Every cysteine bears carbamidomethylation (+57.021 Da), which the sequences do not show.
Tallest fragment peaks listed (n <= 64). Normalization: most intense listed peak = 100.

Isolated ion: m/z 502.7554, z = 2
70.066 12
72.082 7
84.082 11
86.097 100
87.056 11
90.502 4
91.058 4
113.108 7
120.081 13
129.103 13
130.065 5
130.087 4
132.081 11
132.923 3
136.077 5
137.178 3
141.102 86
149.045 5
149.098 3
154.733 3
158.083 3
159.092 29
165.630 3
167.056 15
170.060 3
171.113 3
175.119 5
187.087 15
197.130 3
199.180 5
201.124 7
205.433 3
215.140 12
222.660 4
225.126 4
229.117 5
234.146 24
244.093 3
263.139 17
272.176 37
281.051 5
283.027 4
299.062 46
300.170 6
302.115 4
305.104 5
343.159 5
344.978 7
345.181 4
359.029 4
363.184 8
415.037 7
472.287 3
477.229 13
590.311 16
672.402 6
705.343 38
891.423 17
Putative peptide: LWDLNESK - 99%
Mods: none | Chemical formula: C45H69N11O15 | Theoretical neutral mass: 1003.4975 Da | Share of listed intensity explained: 50% | Neutral mass: 1003.496 Da | Order not shown by the fragments: S7-K8
Identified fragments:
mz,ion
234.15,y2
363.18,y3
477.23,y4
590.31,y5
705.34,y6
891.42,y7
300.17,b2
129.10,y1-H2O
130.09,y1-NH3
345.18,y3-H2O
272.18,a2
201.12,internal DL-CO
229.12,internal DL
244.09,internal NE
302.12,internal WD
343.16,internal DLN
84.08,immonium K-NH3
86.10,immonium L/I
87.06,immonium N
159.09,immonium W

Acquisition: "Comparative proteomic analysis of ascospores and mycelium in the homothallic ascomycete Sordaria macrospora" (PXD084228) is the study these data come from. The biological material was derived from Sordaria macrospora. Sample conditions: genotype: wild type; medium: SWG medium. enzyme=trypsin. Instrument: Q Exactive HF; fragmentation: HCD.